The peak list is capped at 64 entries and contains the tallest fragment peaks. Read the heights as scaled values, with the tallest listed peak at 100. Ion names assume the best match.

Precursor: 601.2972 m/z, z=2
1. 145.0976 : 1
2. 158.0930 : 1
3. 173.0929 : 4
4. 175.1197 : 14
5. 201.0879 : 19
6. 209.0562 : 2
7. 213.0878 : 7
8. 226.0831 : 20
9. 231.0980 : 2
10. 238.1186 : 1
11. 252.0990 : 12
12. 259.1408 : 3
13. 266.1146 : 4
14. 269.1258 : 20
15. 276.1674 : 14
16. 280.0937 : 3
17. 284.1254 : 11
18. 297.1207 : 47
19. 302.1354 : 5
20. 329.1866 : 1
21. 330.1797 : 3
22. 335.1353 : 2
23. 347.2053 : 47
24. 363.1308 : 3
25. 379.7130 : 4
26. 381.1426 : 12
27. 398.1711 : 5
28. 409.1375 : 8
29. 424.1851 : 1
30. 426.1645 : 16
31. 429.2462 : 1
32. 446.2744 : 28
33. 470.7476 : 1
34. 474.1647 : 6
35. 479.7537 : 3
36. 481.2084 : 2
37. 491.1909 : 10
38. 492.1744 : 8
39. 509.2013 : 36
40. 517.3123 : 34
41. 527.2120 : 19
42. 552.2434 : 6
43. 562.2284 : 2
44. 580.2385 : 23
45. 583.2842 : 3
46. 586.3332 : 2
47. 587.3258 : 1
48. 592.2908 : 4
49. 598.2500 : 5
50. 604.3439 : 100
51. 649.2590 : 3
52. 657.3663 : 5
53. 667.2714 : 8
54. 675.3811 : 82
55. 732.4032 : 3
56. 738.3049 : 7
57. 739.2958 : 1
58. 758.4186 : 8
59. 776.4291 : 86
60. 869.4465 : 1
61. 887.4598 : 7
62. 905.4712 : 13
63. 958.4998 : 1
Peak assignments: y1 +R (175.1197) | y2 +T (276.1674) | y3 +A (347.2053) | y4 +V (446.2744) | y5 +A (517.3123) | y6 +S (604.3439) | y7 +A (675.3811) | y8 +T (776.4291) | y9 +E (905.4712) | b2 +(pyro)-QN (226.0831) | b3 +A (297.1207) | b4 +E (426.1645) | b5 +T (527.2120) | b6 +A (598.2500) | y1-17 (158.0930) | y2-17 (259.1408) | y3-17 (330.1797) | y4-17 (429.2462) | y6-18 (586.3332) | y7-18 (657.3663) | y7-18^2+ (329.1866) | y8-18 (758.4186) | y8-18^2+ (379.7130) | y9-18 (887.4598) | y10-18 (958.4998) | y10-18^2+ (479.7537) | b2-17 (209.0562) | b3-17 (280.0937) | b4-17 (409.1375) | b5-18 (509.2013) | b6-18 (580.2385) | b7-18 (667.2714) | b8-18 (738.3049) | b8-17 (739.2958) | a3 (269.1258) | a4 (398.1711) | precursor-18^2+ (592.2908) | int TA-28 (145.0976) | int TA (173.0929) | int AE (201.0879) | int ET-18 (213.0878) | int ET (231.0980) | int AET-18 (284.1254) | int AET (302.1354)
Candidates:
1) (pyro)-QNAETASAVATR	99%
Mods: cyclisation to pyroglutamate on the N-terminus
Molecular formula: C48H80N16O20
Bonds covered: 10 of 11
From protein: Nuclear receptor coactivator 7 (NCOA7, Q8NI08)
Residues: 26-37
Taxon: Homo sapiens
Precursor neutral mass: 1200.580 Da
Order not shown by the fragments: Q1-N2

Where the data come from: The sample was taken from Homo sapiens. The digest was prepared with trypsin. The experiment used HCD for fragmentation.